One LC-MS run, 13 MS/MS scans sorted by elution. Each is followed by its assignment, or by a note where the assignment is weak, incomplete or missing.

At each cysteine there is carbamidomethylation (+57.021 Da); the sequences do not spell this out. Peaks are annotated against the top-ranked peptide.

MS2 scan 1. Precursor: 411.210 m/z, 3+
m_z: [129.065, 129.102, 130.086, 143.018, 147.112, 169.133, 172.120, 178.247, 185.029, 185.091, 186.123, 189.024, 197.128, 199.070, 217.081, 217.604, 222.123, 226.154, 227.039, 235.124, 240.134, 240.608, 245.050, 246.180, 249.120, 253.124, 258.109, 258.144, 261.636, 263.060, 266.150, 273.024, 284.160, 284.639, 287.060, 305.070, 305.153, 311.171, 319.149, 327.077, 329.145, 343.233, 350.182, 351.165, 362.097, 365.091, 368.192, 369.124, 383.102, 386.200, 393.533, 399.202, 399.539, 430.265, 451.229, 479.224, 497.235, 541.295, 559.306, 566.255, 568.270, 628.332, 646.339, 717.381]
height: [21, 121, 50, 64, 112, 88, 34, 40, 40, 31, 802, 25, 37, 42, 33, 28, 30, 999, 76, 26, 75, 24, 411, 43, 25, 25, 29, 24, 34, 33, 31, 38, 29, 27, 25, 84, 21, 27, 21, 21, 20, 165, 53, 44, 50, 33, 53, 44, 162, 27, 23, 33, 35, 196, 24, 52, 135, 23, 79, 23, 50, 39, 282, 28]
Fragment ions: 147.112 y1 | 246.180 y2 | 343.233 y3 | 172.120 y3++ | 430.265 y4 | 559.306 y5 | 646.339 y6 | 717.381 y7 | 258.144 b2 | 386.200 b3 | 129.102 y1-H2O | 130.086 y1-NH3 | 541.295 y5-H2O | 628.332 y6-H2O | 350.182 y7-H2O++ | 479.224 y9-NH3++ | 240.134 b2-H2O | 368.192 b3-H2O | 185.091 b3-NH3++ | 497.235 b4-H2O | 249.120 b4-H2O++ | 568.270 b5-H2O | 284.639 b5-H2O++ | 266.150 int. SPV-H2O | 284.160 int. SPV | 329.145 int. QEA
Candidates, best first:
1. EKQEASESPVK	0.99

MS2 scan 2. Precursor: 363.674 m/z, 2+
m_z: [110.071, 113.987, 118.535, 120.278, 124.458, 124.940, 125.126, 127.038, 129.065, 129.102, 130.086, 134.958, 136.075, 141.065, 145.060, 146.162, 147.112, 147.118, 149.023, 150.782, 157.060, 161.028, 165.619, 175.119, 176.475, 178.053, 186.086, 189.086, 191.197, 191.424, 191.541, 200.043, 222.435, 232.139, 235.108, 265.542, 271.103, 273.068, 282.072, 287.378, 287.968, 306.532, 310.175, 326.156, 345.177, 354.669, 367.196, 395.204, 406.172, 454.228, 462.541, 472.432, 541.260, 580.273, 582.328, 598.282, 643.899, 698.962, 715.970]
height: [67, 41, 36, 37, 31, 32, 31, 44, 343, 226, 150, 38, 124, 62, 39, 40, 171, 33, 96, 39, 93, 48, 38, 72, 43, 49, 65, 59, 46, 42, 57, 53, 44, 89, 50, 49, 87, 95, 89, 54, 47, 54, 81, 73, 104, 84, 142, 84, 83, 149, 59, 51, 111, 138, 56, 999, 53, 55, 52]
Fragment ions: 147.112 y1 | 310.175 y2 | 367.196 y3 | 454.228 y4 | 541.260 y5 | 598.282 y6 | 129.065 b2 | 186.086 b3 | 129.102 y1-H2O | 130.086 y1-NH3 | 580.273 y6-H2O | 326.156 y7-H2O++ | 354.669 parent-H2O++ | 145.060 int. GS | 136.075 immonium Y
Candidates, best first:
1. GAGSSGYK	0.99

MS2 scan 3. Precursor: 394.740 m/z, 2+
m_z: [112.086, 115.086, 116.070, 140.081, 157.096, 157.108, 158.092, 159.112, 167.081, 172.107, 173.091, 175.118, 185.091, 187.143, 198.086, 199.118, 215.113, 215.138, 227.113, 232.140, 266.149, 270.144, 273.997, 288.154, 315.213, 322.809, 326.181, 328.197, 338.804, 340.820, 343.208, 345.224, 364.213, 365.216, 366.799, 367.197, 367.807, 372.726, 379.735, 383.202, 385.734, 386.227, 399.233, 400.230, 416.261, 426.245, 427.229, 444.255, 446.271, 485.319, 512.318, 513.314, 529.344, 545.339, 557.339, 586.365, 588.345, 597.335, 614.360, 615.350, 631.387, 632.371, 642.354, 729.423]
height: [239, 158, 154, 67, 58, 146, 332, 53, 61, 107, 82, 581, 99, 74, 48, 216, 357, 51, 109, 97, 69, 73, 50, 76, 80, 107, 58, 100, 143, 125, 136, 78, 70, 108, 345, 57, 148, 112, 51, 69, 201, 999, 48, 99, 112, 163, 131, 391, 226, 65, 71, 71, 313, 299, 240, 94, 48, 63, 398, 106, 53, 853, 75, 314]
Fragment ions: 175.118 y1 | 232.140 y2 | 345.224 y3 | 446.271 y4 | 545.339 y5 | 632.371 y6 | 343.208 b3 | 444.255 b4 | 557.339 b5 | 614.360 b6 | 157.108 y1-H2O | 158.092 y1-NH3 | 215.113 y2-NH3 | 328.197 y3-NH3 | 615.350 y6-NH3 | 227.113 b2-NH3 | 326.181 b3-NH3 | 426.245 b4-H2O | 427.229 b4-NH3 | 597.335 b6-NH3 | 315.213 a3 | 416.261 a4 | 529.344 a5 | 586.365 a6 | 385.734 parent-H2O++ | 386.227 parent-NH3++ | 187.143 int. TI-CO | 215.138 int. TI | 270.144 int. SVT-H2O | 288.154 int. SVT | 112.086 immonium R-NH3
Candidates, best first:
1. RSVTIGR	0.99

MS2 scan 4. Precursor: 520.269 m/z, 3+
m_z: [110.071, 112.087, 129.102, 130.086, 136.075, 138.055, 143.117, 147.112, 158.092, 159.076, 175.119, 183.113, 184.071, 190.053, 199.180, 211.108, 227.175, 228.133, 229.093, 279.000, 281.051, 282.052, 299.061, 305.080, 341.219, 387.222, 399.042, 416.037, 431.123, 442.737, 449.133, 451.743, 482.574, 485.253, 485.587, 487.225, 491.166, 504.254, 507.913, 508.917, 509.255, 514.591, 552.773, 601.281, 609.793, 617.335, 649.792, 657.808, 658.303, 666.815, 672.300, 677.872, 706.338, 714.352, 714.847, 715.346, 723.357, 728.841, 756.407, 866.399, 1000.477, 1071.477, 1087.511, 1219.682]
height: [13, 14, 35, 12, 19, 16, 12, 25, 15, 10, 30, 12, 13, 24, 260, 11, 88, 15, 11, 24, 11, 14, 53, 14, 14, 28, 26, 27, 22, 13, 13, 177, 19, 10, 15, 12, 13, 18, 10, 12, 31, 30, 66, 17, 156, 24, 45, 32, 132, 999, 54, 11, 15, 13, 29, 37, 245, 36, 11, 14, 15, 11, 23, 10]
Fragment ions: 175.119 y1 | 504.254 y4 | 617.335 y5 | 387.222 y6++ | 451.743 y7++ | 509.255 y8++ | 552.773 y9++ | 609.793 y10++ | 666.815 y11++ | 723.357 y12++ | 482.574 y12+++ | 227.175 b2 | 341.219 b3 | 158.092 y1-NH3 | 487.225 y4-NH3 | 756.407 y6-NH3 | 442.737 y7-H2O++ | 1000.477 y8-NH3 | 1087.511 y9-NH3 | 601.281 y10-NH3++ | 657.808 y11-H2O++ | 658.303 y11-NH3++ | 714.352 y12-H2O++ | 714.847 y12-NH3++ | 199.180 a2 | 514.591 parent-NH3+++ | 228.133 int. LN | 229.093 int. NN | 112.087 immonium R-NH3 | 715.346 y12-NH3++ M+1
Candidates, best first:
1. LLNNSDERLQNSR	0.99

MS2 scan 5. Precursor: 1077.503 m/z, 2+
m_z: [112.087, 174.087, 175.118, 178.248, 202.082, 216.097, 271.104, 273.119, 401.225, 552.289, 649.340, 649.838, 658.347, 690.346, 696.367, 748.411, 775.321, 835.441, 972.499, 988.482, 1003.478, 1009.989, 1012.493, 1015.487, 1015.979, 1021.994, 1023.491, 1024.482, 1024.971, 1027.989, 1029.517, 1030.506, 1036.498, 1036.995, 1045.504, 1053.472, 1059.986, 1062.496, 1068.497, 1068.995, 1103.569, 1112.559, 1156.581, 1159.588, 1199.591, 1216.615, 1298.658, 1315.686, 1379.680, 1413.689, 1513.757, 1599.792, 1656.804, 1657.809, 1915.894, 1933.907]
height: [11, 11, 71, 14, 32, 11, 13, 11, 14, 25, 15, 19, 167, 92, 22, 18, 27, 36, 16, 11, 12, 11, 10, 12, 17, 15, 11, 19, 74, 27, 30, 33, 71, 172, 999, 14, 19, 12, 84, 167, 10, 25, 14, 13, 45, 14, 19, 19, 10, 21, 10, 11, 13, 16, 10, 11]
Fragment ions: 175.118 y1 | 1379.680 y12 | 690.346 y12++ | 202.082 b2 | 775.321 b8 | 401.225 y3-NH3 | 748.411 y6-NH3 | 835.441 y7-NH3 | 972.499 y8-NH3 | 1029.517 y9-NH3 | 1216.615 y11-CH4SO | 1315.686 y12-CH4SO | 658.347 y12-CH4SO++ | 271.104 b3-H2O | 1915.894 b19-CH4SO | 174.087 a2 | 1045.504 parent-CH4SO++ | 1068.497 parent-H2O++ | 1068.995 parent-NH3++ | 273.119 int. SQG | 112.087 immonium R-NH3
Candidates, best first:
1. NSSQGSVDVSM(ox)GHSSFISRR	0.60
2. something else	0.40

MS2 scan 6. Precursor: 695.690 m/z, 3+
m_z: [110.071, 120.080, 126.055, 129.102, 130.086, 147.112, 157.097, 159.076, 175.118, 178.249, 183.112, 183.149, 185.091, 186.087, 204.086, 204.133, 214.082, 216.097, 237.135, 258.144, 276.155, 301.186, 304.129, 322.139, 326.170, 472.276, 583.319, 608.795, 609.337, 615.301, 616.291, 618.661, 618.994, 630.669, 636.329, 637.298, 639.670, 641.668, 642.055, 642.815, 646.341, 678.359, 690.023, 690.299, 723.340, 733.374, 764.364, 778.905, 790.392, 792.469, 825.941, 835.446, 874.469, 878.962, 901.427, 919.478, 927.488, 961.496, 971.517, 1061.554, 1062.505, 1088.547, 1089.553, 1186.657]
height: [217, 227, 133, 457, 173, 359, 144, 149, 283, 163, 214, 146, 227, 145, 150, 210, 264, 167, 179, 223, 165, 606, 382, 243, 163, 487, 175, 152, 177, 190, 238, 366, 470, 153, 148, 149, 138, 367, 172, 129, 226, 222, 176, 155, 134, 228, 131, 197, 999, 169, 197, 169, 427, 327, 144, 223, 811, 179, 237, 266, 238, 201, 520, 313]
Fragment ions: 147.112 y1 | 276.155 y2 | 472.276 y4 | 646.341 y6 | 733.374 y7 | 790.392 y8 | 1062.505 y11 | 778.905 y15++ | 835.446 y16++ | 878.962 y17++ | 927.488 y18++ | 618.661 y18+++ | 129.102 y1-H2O | 130.086 y1-NH3 | 258.144 y2-H2O | 901.427 y9-NH3 | 214.082 b3-H2O | 326.170 int. PVE | 618.994 y18+++ M+1
Candidates, best first:
1. GSSPSIRPIQGSQGSSSPVEK	0.99

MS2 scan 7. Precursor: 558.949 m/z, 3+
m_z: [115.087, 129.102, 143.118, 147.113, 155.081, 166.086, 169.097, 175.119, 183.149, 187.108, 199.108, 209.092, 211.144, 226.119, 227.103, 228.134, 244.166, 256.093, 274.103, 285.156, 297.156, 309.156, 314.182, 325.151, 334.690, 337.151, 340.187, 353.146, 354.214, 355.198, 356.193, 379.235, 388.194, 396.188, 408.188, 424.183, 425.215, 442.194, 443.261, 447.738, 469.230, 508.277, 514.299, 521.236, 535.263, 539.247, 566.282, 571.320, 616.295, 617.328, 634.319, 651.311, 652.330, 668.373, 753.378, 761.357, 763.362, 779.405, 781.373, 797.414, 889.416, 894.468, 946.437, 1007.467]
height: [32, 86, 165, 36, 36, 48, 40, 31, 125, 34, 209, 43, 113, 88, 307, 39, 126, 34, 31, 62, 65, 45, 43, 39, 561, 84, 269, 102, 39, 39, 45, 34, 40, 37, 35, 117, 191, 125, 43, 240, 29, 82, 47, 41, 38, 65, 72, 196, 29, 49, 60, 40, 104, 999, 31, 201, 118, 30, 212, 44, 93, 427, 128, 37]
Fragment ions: 147.113 y1 | 244.166 y2 | 443.261 y4 | 514.299 y5 | 571.320 y6 | 668.373 y7 | 334.690 y7++ | 797.414 y8 | 894.468 y9 | 447.738 y9++ | 617.328 y12++ | 274.103 b3 | 442.194 b5 | 539.247 b6 | 652.330 b7 | 781.373 b8 | 1007.467 b10 | 129.102 y1-H2O | 354.214 y3-H2O | 355.198 y3-NH3 | 779.405 y8-H2O | 256.093 b3-H2O | 353.146 b4-H2O | 424.183 b5-H2O | 521.236 b6-H2O | 634.319 b7-H2O | 763.362 b8-H2O | 753.378 a8 | 155.081 int. PG | 169.097 int. PA | 183.149 int. PL-CO | 199.108 int. EP-CO | 209.092 int. EP-H2O | 211.144 int. PL | 226.119 int. QP | 227.103 int. EP | 297.156 int. AQP | 340.187 int. PLE | 379.235 int. PAPL | 425.215 int. PGAAQ | 469.230 int. LEPE | 508.277 int. PAPLE | 566.282 int. PLEPE
Candidates, best first:
1. EGSPAPLEPEPGAAQPK	0.99

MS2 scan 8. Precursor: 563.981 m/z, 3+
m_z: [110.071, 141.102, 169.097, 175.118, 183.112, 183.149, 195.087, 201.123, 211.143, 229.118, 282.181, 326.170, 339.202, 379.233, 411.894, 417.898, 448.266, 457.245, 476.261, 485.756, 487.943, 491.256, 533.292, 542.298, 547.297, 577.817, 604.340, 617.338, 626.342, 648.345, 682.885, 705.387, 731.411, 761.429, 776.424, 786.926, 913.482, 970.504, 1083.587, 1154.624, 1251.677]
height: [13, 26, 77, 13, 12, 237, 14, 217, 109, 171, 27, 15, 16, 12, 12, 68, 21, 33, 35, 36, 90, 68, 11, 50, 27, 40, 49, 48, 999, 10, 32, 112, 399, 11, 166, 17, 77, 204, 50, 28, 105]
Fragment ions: 175.118 y1 | 491.256 y5 | 604.340 y6 | 705.387 y7 | 776.424 y8 | 913.482 y9 | 457.245 y9++ | 970.504 y10 | 485.756 y10++ | 1083.587 y11 | 542.298 y11++ | 1154.624 y12 | 577.817 y12++ | 1251.677 y13 | 626.342 y13++ | 682.885 y14++ | 731.411 y15++ | 487.943 y15+++ | 229.118 b2 | 326.170 b3 | 533.292 y11-H2O++ | 617.338 y13-H2O++ | 786.926 y16-H2O++ | 201.123 a2 | 141.102 int. PA-CO | 169.097 int. PA | 183.149 int. PI-CO | 195.087 int. GH | 211.143 int. PI | 282.181 int. IPA | 339.202 int. PAIG | 379.233 int. PIPA | 476.261 int. PAIGH | 547.297 int. PAIGHA | 110.071 immonium H
Candidates, best first:
1. VEPIPAIGHATLGTASR	0.99

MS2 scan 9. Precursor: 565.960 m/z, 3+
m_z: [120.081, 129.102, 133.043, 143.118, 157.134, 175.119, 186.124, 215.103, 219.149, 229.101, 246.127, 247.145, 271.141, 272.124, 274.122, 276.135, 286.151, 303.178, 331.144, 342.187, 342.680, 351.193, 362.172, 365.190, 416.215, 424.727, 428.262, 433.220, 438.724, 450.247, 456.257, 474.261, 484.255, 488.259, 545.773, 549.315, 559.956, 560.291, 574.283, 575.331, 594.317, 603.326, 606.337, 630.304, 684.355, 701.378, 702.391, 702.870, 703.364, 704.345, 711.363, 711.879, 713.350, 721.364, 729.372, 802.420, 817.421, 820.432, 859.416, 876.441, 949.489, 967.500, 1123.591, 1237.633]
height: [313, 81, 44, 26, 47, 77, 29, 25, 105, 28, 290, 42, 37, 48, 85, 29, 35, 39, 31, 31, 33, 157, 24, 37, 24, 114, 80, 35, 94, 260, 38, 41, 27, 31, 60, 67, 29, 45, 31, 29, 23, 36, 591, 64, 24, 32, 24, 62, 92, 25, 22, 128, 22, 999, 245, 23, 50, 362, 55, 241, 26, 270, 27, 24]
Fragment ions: 175.119 y1 | 303.178 y2 | 450.247 y3 | 549.315 y4 | 606.337 y5 | 721.364 y6 | 820.432 y7 | 967.500 y8 | 484.255 y8++ | 1123.591 y10 | 1237.633 y11 | 711.879 y13++ | 274.122 b2 | 331.144 b3 | 630.304 b6 | 729.372 b7 | 365.190 b7++ | 876.441 b8 | 438.724 b8++ | 488.259 b9++ | 545.773 b10++ | 574.283 b11++ | 286.151 y2-NH3 | 433.220 y3-NH3 | 802.420 y7-H2O | 949.489 y8-H2O | 702.870 y13-H2O++ | 711.363 b7-H2O | 859.416 b8-NH3 | 133.043 a1 | 246.127 a2 | 701.378 a7 | 559.956 parent-H2O+++ | 560.291 parent-NH3+++ | 186.124 int. GK | 215.103 int. VD | 219.149 int. VF-CO | 247.145 int. VF | 271.141 int. NGV | 272.124 int. VDG | 276.135 int. FQ | 362.172 int. FVD | 120.081 immonium F
Candidates, best first:
1. CLGKNGVFVDGVFQR	0.99

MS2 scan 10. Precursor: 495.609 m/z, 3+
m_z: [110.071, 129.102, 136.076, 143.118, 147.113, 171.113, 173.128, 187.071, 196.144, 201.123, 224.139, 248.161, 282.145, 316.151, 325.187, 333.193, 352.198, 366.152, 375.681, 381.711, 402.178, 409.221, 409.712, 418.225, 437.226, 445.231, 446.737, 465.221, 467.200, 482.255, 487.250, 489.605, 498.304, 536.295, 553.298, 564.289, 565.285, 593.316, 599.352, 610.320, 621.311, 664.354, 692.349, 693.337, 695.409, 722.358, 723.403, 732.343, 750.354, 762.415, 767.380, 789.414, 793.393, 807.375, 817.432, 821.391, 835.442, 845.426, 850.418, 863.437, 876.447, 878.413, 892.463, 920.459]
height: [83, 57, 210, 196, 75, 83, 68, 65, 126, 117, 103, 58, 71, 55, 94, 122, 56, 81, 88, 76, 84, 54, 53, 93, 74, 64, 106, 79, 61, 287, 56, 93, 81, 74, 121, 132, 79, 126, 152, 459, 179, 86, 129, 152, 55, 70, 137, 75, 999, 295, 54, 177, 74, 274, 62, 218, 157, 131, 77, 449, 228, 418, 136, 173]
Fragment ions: 147.113 y1 | 248.161 y2 | 498.304 y4 | 599.352 y5 | 762.415 y6 | 381.711 y6++ | 553.298 b5 | 610.320 b6 | 723.403 b7 | 129.102 y1-H2O | 695.409 a7 | 489.605 parent-H2O+++ | 352.198 int. THI | 402.178 int. YTH | 110.071 immonium H | 136.076 immonium Y
Candidates, best first:
1. (pyro)-QLTLNGIYTHITK	0.99

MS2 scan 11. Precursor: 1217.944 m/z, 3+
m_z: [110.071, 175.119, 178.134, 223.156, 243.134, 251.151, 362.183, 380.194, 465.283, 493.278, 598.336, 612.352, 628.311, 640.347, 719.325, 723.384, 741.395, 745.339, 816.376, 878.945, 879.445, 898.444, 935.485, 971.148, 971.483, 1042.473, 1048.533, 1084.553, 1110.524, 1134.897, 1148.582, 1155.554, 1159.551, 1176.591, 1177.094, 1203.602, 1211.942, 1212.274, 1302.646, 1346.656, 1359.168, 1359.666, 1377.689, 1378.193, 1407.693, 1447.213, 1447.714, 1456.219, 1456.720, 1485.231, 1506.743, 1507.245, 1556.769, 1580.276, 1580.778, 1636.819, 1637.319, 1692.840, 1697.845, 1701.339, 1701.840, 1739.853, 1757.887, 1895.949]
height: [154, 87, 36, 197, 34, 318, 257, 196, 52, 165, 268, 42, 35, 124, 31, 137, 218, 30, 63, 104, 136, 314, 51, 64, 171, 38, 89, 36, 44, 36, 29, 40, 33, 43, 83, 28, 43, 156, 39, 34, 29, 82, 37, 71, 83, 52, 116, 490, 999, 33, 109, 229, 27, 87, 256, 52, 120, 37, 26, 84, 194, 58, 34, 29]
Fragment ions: 175.119 y1 | 598.336 y4 | 898.444 y8 | 1110.524 y10 | 878.945 y16++ | 1048.533 y19++ | 1176.591 y23++ | 1359.168 y28++ | 1407.693 y29++ | 1456.219 y30++ | 1506.743 y31++ | 1580.276 y32++ | 1636.819 y33++ | 1701.339 y34++ | 1757.887 y35++ | 251.151 b2 | 380.194 b3 | 493.278 b4 | 640.347 b5 | 741.395 b6 | 1556.769 b17 | 1895.949 b20 | 1377.689 b28++ | 1346.656 y12-NH3 | 1739.853 y16-NH3 | 1447.213 y30-H2O++ | 1447.714 y30-NH3++ | 1692.840 y34-NH3++ | 362.183 b3-H2O | 723.384 b6-H2O | 223.156 a2 | 465.283 a4 | 612.352 a5 | 1211.942 parent-H2O+++ | 1212.274 parent-NH3+++ | 243.134 int. LE | 110.071 immonium H | 879.445 y16++ M+1 | 1177.094 y23++ M+1 | 1359.666 y28++ M+1 | 1378.193 b28++ M+1 | 1456.720 y30++ M+1 | 1507.245 y31++ M+1 | 1580.778 y32++ M+1 | 1637.319 y33++ M+1 | 1701.840 y34++ M+1
Candidates, best first:
1. HLEIFTPPGGGGHGGAAPELPPAQPRPDAGGDFYLR	0.90

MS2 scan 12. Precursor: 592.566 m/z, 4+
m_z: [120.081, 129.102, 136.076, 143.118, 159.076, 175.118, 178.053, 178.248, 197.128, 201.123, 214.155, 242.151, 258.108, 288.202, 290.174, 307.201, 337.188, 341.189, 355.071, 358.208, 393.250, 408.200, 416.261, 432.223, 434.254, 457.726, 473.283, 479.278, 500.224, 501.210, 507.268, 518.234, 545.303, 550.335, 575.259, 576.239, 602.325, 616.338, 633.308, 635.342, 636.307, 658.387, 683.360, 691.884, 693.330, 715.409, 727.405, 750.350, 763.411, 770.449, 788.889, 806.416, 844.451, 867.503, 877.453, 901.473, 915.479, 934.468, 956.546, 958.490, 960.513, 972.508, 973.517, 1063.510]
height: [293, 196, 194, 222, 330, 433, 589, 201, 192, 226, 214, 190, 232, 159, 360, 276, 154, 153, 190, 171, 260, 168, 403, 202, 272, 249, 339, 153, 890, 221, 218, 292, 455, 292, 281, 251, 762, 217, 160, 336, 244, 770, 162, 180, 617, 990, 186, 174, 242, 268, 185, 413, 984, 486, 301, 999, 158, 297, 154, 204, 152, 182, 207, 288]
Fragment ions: 770.449 y7 | 867.503 y8 | 434.254 y8++ | 635.342 y12++ | 691.884 y13++ | 727.405 y14++ | 129.102 y1-H2O
Candidates, best first:
1. TEDGEGIVIALSVDTPPAAVREK	0.60
2. something else	0.40

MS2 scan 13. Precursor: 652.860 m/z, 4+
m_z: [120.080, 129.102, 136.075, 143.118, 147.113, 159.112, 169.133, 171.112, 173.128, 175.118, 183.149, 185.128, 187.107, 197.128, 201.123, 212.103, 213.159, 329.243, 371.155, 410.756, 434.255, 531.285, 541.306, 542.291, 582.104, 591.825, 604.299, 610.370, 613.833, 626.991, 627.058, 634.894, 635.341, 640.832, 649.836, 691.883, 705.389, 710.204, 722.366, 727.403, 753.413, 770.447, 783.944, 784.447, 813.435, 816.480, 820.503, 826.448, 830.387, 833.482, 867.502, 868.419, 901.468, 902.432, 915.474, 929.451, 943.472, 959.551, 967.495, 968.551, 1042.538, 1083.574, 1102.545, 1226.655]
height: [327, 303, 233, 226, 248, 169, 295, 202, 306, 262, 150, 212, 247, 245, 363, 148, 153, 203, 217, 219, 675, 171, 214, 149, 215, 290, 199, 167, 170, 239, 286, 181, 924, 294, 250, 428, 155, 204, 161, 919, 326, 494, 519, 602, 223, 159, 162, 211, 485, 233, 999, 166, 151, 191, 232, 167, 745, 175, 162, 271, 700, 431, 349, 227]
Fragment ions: 147.113 y1 | 770.447 y7 | 867.502 y8 | 434.255 y8++ | 968.551 y9 | 1083.574 y10 | 542.291 y10++ | 591.825 y11++ | 635.341 y12++ | 691.883 y13++ | 727.403 y14++ | 783.944 y15++ | 833.482 y16++ | 830.387 b8 | 943.472 b9 | 1042.538 b10 | 1226.655 b12 | 613.833 b12++ | 129.102 y1-H2O | 915.474 a9 | 143.118 int. GI-CO | 159.112 int. SV-CO | 171.112 int. GI | 173.128 int. LS-CO | 185.128 int. IA | 187.107 int. SV | 201.123 int. LS | 213.159 int. IV | 784.447 y15++ M+1
Candidates, best first:
1. IKTEDGEGIVIALSVDTPPAAVREK	0.99

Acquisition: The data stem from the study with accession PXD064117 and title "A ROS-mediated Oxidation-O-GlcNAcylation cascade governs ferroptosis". The sample is from Homo sapiens. Conditions of this sample: material: immunoprecipitated FOXK2 protein; extract: FOXK2 immunoprecipitation, S-Trap digest. The sample was digested using trypsin. Instrument: Orbitrap Fusion Lumos; fragmentation: HCD.